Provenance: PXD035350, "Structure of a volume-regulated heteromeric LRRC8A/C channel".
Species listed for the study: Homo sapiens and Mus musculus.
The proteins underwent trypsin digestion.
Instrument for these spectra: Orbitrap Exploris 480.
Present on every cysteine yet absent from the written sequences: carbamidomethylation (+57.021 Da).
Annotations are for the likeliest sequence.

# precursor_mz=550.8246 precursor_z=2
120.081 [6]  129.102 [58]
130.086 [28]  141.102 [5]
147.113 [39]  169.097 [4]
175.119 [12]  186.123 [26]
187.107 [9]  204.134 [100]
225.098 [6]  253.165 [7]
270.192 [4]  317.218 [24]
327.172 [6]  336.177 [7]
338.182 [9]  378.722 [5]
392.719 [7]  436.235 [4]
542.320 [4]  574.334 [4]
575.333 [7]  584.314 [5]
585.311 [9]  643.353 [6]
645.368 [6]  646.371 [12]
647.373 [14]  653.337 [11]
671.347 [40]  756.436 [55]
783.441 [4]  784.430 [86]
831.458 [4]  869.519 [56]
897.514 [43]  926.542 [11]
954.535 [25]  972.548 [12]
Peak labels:
mz,ion
129.102,y1-H2O
130.086,y1-NH3
147.113,y1
186.123,y2-H2O
187.107,y2-NH3
204.134,y2
253.165,b2-NH3
270.192,b2
317.218,y3
327.172,b6-H2O++
336.177,b6++
392.719,b7++
584.314,b5
643.353,a6
653.337,b6-H2O
671.347,b6
756.436,a7
784.430,b7
831.458,y8
869.519,a8
897.514,b8
926.542,a9
954.535,b9
Best match: LREQGSLLGK - near certain, 99%
Modifications: none | Matched intensity: 84% | Backbone bonds with an ion: 6 of 9 | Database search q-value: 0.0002 | Observed mass: 1099.635 Da | Residues the ladder does not order: L1-R2, E3-G5